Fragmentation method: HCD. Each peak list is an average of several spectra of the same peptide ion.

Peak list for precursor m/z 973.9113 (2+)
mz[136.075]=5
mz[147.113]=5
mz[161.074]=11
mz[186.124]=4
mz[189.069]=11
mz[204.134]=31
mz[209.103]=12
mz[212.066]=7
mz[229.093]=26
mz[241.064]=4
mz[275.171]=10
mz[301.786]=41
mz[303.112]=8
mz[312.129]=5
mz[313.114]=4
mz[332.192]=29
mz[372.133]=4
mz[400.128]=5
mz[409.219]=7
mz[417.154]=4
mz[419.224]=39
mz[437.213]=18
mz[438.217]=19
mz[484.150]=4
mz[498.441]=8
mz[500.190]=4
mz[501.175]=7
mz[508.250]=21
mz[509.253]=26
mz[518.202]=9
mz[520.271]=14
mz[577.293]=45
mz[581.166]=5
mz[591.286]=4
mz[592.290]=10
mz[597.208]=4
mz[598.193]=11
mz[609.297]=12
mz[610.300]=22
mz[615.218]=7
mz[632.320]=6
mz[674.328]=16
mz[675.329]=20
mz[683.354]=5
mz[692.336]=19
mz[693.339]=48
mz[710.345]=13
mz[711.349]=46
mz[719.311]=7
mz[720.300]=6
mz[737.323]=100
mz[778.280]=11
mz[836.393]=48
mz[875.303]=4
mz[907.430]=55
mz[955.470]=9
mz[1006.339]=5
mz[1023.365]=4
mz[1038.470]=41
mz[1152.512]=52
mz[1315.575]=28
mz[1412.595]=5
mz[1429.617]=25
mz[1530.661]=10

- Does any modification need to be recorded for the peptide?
  Yes, it is modified: carbamidomethylation on C12.

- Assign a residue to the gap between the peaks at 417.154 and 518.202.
  Subtraction gives 101.048, which matches the residue mass of threonine (T) (101.048).

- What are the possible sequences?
  GMNNTNYNMAVC(+57.02)GTSGAGK - 99%

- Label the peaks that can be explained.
    136.08 imm. Y
  147.11 y1
  161.07 a2
  186.12 y2-H2O
  189.07 b2
  204.13 y2
  229.09 int. NN
  275.17 y3
  303.11 b3
  332.19 y4
  400.13 b4-NH3
  417.15 b4
  419.22 y5
  500.19 b5-H2O
  501.18 b5-NH3
  518.20 b5
  520.27 y6
  577.29 y7
  615.22 b6-NH3
  719.31 y8-H2O
  720.30 y8-NH3
  737.32 y8
  778.28 b7-NH3
  836.39 y9
  907.43 y10
  1023.37 b9-NH3
  1038.47 y11
  1152.51 y12
  1315.58 y13
  1412.60 y14-NH3
  1429.62 y14
  1530.66 y15